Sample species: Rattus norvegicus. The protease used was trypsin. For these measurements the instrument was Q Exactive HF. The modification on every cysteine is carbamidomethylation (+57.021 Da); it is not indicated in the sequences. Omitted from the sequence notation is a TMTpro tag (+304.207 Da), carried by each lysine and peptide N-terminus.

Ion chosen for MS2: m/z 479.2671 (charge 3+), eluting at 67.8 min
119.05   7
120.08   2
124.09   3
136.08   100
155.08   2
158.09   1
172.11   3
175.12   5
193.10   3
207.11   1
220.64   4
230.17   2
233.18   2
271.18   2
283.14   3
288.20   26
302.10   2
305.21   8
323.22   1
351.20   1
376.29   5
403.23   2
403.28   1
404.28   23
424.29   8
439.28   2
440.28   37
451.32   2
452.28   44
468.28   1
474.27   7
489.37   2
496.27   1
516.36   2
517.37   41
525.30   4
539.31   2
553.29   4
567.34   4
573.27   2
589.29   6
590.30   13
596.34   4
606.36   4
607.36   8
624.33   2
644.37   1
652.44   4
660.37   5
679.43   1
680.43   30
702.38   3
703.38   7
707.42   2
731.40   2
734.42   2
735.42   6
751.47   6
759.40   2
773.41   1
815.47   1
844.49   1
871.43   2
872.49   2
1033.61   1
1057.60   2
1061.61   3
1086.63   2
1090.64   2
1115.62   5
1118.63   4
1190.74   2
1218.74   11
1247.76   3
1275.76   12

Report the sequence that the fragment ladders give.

Charge 3+ and m/z 479.2671 put the neutral mass of the precursor at 1434.779 Da.

y fragments, read from the C-terminus, starting with one water and one proton (19.018):
y1 175.12: +156.10 = R
y2 288.20: +113.08 = L/I
y3 403.23: +115.03 = D
y4 474.27: +71.04 = A
y5 589.29: +115.02 = tentatively D
y6 702.38: +113.09 = L/I
From the last y ion to the intact peptide (MH+): 733.41 = a stretch that the mass alone does not identify

Here is the b series, read from the N-terminus and starting from a proton (1.007):
b1 452.28: +451.27 = F with the terminal +304.21
b3 606.36: +154.08 = a gap that may be G + P (this step gives no order)
b4 734.42: +128.06 = Q

Together the steps give F<gap 154.08>QL<gap 115.02>ADLR, with each open stretch written as its mass. Mass does not tell L from I, so L stands for either.

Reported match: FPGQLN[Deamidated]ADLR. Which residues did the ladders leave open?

PG weighs 154.074, for the gap of 154.08.
N[Deamidated] weighs 115.027, for the gap of 115.02.
Its calculated mass is 1434.779 Da, and the precursor gives 1434.779.

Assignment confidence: 99%
Peak assignments: 120.08 [imm F], 158.09 [y1-NH3], 175.12 [y1], 271.18 [y2-NH3], 283.14 [internal-PGQ], 288.20 [y2], 302.10 [internal-N[Deamidated]AD], 305.21 [intact tag], 403.23 [y3], 424.29 [a1], 452.28 [b1], 474.27 [y4], 589.29 [y5], 606.36 [b3], 702.38 [y6], 734.42 [b4]